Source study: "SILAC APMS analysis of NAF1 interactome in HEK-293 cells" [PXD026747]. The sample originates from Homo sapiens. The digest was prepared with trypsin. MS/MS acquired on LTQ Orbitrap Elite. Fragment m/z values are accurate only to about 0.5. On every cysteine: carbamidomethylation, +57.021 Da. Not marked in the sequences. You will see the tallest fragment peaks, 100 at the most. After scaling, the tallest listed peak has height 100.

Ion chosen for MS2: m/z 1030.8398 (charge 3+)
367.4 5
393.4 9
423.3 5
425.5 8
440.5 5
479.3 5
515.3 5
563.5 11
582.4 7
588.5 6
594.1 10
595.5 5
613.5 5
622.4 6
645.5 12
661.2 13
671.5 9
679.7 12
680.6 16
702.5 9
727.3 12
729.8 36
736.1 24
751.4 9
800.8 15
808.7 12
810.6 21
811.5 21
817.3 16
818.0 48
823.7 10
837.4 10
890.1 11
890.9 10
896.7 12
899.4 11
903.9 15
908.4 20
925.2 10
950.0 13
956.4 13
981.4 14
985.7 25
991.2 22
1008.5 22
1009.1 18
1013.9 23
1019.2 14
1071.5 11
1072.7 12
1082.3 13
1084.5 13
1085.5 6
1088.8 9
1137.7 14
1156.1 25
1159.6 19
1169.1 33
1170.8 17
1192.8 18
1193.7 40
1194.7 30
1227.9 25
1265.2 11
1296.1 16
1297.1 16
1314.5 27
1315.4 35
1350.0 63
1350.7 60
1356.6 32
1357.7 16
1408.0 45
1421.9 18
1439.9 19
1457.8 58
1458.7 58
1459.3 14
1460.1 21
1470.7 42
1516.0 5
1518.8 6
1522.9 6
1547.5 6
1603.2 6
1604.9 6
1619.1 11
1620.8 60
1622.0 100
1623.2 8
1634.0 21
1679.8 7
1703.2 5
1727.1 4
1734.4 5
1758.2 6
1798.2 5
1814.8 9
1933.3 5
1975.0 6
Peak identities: 393.4: y3 +DPR(+6), 563.5: y5 +VA, 1084.5: y9, 1470.7: y13, 736.1: y13²⁺, 1634.0: y14 +Y, 817.3: y14²⁺, 1082.3: y18²⁺, 1457.8: b13, 729.8: b13²⁺, 1620.8: b14 +Y, 1314.5: b23²⁺, 1350.0: b24²⁺ +A, 645.5: y6-NH3, 1356.6: y12-NH3, 1085.5: y9+i, 1357.7: y12-NH3+i, 1458.7: b13+i
ID: IPIIVGDYGPM(ox)WVYPTSTFDCVVADPR(+6) (prob. 0.60); else another sequence or form (prob. 0.40)
Measured neutral mass: 3089.498 Da